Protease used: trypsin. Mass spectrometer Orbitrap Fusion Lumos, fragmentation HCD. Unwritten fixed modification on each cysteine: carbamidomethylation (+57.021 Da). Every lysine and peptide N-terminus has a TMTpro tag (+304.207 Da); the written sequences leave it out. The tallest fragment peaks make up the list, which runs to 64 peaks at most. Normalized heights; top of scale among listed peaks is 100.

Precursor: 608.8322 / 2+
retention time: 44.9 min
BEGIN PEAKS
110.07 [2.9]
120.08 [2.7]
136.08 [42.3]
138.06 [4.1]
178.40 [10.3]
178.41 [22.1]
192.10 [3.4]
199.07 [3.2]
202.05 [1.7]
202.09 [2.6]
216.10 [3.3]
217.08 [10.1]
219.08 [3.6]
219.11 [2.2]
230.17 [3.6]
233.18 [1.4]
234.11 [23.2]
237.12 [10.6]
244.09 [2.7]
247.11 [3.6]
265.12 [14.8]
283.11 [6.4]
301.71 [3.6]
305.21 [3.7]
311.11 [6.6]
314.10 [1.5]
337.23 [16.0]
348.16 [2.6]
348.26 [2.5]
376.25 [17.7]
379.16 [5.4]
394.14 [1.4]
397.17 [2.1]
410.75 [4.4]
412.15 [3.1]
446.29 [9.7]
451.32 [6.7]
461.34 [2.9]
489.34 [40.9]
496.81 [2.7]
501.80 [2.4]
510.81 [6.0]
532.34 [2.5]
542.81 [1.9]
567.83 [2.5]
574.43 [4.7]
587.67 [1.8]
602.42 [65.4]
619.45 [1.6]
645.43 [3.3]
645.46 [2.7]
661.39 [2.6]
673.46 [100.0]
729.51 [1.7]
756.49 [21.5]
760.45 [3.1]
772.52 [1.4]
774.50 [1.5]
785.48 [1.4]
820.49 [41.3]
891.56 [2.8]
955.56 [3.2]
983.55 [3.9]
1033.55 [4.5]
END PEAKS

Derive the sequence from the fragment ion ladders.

Precursor m/z = 608.8322, charge = 2+, neutral mass = 1215.650 Da.

b ladder from the N-terminus, baseline proton = 1.007:
b1 376.25: +375.24 = A with the terminal +304.21
b2 489.34: +113.09 = L/I
b3 602.42: +113.08 = L/I
b4 673.46: +71.04 = A
b5 820.49: +147.03 = M(+15.99)
b6 983.55: +163.06 = Y
Gap between the last b ion and the whole peptide (MH+, less water): 215.10 = perhaps N + T, or Q + S (order unknown)

These steps get as far as ALLAM[Oxidation]Y<215.10>, leaving the gaps open. I and L are not distinguished.

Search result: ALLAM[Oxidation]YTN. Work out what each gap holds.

TN accounts for the 215.10 gap (calc. 215.091).
Total: 1215.649 Da calculated, 1215.650 Da from the precursor.

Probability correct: 0.99
Assignments:
| m/z | ion |
|---|---|
| 234.11 | y2 |
| 397.17 | y3 |
| 376.25 | b1 |
| 489.34 | b2 |
| 602.42 | b3 |
| 673.46 | b4 |
| 820.49 | b5 |
| 983.55 | b6 |
| 216.10 | y2-H2O |
| 217.08 | y2-NH3 |
| 379.16 | y3-H2O |
| 756.49 | b5-CH4SO |
| 348.26 | a1 |
| 461.34 | a2 |
| 574.43 | a3 |
| 645.46 | a4 |
| 955.56 | a6 |
| 219.08 | internal AM[Oxidation] |
| 237.12 | internal YT-CO |
| 247.11 | internal YT-H2O |
| 265.12 | internal YT |
| 283.11 | internal M[Oxidation]Y-CO |
| 311.11 | internal M[Oxidation]Y |
| 394.14 | internal M[Oxidation]YT-H2O |
| 412.15 | internal M[Oxidation]YT |
| 136.08 | imm. Y |
| 305.21 | cleaved tag |